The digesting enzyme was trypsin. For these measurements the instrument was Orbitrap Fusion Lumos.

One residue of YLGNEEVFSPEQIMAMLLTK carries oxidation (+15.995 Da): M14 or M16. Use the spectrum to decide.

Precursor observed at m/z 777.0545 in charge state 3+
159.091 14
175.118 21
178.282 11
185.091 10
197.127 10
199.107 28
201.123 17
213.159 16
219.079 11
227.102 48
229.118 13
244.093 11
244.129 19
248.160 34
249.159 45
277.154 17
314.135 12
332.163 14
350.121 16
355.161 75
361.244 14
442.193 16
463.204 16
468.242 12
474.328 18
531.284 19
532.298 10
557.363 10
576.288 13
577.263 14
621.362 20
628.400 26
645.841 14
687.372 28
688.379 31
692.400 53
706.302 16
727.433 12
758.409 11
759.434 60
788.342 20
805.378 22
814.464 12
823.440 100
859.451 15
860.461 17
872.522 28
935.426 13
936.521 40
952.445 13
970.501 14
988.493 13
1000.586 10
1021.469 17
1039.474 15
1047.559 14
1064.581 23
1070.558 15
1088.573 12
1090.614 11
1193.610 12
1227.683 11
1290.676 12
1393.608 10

Site = M16; peptide = YLGNEEVFSPEQIMAM(ox)LLTK. M16, not M14, is consistent with y(5) at 621.362 and y(6) at 692.400.

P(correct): 99%
Fragment assignments: SP internal at 185.091; PE-CO internal at 199.107; EV-CO internal at 201.123; AM(ox) internal at 219.079; PE internal at 227.102; EV internal at 229.118; NE internal at 244.093; y(2) at 248.160; a(2) at 249.159; b(2) at 277.154; SPE internal at 314.135; AM(ox)L internal at 332.163; MAM(ox) internal at 350.121; PEQ internal at 355.161; y(3) at 361.244; SPEQ internal at 442.193; IMAM(ox) internal at 463.204; PEQI internal at 468.242; y(4) at 474.328; y(5)-CH4SO at 557.363; b(5) at 577.263; y(5) at 621.362; y(6)-CH4SO at 628.400; y(11)^2+ at 645.841; y(6) at 692.400; b(6) at 706.302; b(7)-NH3 at 788.342; b(7) at 805.378; y(7) at 823.440; y(8)-CH4SO at 872.522; y(8) at 936.521; b(8) at 952.445; y(9)-CH4SO at 1000.586; b(9)-H2O at 1021.469; b(9) at 1039.474; y(9)-NH3 at 1047.559; y(9) at 1064.581; y(10) at 1193.610; y(11) at 1290.676; b(12) at 1393.608